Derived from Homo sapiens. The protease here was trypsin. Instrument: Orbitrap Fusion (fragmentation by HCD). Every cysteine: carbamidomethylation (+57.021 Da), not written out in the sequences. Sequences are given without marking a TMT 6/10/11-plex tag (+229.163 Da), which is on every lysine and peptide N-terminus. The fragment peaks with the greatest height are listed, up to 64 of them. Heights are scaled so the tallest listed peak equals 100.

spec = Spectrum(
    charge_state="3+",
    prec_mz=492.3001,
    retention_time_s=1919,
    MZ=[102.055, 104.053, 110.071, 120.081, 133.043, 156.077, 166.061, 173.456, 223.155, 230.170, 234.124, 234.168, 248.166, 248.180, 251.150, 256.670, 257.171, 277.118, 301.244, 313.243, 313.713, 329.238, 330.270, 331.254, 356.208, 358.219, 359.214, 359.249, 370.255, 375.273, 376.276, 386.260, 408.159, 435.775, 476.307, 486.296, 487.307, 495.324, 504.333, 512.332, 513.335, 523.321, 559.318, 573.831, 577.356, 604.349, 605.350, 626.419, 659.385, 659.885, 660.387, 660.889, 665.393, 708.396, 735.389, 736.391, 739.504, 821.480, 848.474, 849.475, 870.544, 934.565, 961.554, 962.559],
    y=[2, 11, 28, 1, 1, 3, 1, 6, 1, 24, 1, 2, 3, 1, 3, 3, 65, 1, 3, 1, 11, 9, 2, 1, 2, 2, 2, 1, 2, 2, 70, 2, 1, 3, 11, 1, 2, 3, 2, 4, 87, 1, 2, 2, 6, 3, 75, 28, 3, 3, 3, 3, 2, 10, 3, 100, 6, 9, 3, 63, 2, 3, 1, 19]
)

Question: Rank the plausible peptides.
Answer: {"VFEMLLHK": "near certain"}

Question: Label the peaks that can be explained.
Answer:
736.391: b4+
513.335: y2+
605.350: b3+
376.276: y1+
257.171: y2++
849.475: b5+
626.419: y3+
110.071: imm. H
230.170: tag ion
962.559: b6+
104.053: imm. M
476.307: b2+
313.713: y3++
708.396: a4+
821.480: a5+
329.238: b1+
739.504: y4+
577.356: a3+
251.150: int LH
435.775: y5++
301.244: a1+
495.324: y2-H2O+
934.565: a6+
370.255: y4++
102.055: imm. E
870.544: y5+
573.831: y7++
358.219: int MLL
486.296: precursor-H2O+++
223.155: int LH-CO
120.081: imm. F
277.118: int FE
359.249: y1-NH3+
408.159: int FEM

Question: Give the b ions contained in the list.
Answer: b1, b2, b3, b4, b5 and b6.

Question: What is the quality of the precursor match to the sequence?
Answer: The theoretical m/z is 492.3001, which gives an error of +0.1 ppm.

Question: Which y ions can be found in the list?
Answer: y1, y2, y3, y4, y5 and y7.